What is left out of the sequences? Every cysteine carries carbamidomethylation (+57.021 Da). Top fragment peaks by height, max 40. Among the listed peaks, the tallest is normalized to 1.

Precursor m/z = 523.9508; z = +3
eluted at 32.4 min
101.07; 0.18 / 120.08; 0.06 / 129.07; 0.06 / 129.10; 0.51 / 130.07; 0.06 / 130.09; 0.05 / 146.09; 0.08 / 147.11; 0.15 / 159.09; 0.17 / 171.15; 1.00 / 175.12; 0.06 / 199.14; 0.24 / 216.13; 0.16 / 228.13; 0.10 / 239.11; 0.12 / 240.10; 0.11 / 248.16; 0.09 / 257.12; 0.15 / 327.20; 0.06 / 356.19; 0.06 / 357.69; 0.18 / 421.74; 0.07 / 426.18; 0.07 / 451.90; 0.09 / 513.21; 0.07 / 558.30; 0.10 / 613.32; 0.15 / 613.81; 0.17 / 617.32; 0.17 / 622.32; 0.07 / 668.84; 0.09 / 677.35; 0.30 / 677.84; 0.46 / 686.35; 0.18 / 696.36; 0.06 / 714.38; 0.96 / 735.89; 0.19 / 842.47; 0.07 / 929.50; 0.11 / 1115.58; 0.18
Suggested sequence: VVQQWSKPPSNATK [0.99]
Mods: none; Formula: C70H112N20O21; Precursor mass error: -0.3 ppm; From protein: L-threonate dehydrogenase (AXG93_4888s1040, A0A176VKK1); Residues: 1148-1161; Measured neutral mass: 1568.831 Da; Stretches of unproven order: P9-A12
Interpreted peaks:
ion	m/z
y1	147.11
y2	248.16
y6	617.32
y7	714.38
y7++	357.69
y8	842.47
y8++	421.74
y9	929.50
y10	1115.58
y10++	558.30
y11++	622.32
y12++	686.35
y13++	735.89
b2	199.14
b3	327.20
y1-H2O	129.10
y1-NH3	130.09
y7-H2O	696.36
y11-H2O++	613.32
y11-NH3++	613.81
y12-H2O++	677.35
y12-NH3++	677.84
a2	171.15
SK internal	216.13
VQ internal	228.13
QQ internal	257.12
VQQ internal	356.19
Imm-Q	101.07
Imm-W	159.09

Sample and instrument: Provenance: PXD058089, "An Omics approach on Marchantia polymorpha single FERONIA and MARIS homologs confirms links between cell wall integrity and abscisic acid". Sample: Marchantia polymorpha. Experimental condition: run type: fraction series; material: thallus with rhizoids; pooled conditions: Tak-1, Tak-2, Mpfer-1, Mpmri-1; extract: strong cation exchange fractionation; fraction: SCX fraction 8. Protein digestion was performed with trypsin. MS2 spectra: HCD, acquired on Q Exactive Plus.